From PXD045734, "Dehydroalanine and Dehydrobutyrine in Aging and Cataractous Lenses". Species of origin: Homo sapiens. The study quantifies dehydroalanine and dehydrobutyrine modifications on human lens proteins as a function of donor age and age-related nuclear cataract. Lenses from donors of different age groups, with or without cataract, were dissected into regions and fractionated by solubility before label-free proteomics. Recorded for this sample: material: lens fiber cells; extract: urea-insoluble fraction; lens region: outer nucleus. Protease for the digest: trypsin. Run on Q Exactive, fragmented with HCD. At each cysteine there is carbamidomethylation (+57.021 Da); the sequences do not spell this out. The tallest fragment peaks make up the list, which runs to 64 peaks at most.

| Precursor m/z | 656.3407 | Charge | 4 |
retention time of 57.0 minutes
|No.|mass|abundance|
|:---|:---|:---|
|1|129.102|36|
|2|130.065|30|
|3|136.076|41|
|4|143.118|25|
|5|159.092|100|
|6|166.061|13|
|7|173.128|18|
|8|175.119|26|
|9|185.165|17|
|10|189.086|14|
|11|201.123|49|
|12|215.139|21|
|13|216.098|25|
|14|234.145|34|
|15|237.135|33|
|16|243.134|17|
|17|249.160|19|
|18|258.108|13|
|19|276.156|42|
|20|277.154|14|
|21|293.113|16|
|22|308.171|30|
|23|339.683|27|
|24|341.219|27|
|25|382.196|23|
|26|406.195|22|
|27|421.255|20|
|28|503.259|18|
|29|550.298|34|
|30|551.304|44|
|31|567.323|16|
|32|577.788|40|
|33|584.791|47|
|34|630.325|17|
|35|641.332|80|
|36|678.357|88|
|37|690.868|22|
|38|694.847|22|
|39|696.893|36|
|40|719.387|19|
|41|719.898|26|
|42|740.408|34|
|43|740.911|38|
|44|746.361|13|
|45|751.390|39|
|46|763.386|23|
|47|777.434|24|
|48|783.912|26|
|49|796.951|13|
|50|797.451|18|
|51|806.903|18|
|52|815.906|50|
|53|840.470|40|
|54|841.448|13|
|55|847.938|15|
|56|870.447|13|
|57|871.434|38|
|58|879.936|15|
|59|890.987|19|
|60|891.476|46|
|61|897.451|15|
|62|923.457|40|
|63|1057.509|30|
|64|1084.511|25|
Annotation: 234.15 y2, 630.33 y10 2+, 694.85 y11 2+, 751.39 y12 2+, 815.91 y13 2+, 879.94 y14 2+, 923.46 y15 2+, 237.14 b2, 308.17 b3, 421.26 b4, 550.30 b5, 678.36 b6, 339.68 b6 2+, 777.43 b7, 129.10 y1-H2O, 719.39 y12-CH4SO 2+, 783.91 y13-CH4SO 2+, 806.90 y13-H2O 2+, 847.94 y14-CH4SO 2+, 871.43 y14-NH3 2+
Rank 1: VHALEQVSQELETQ(deam)LRM(ox)HLESK (75%); or VHALEQVSQELETQ(deam)LRMH(ox)LESK (15%)
The fragments leave the site open.
From protein: Phakinin (BFSP2, Q13515)
Residues: 122-143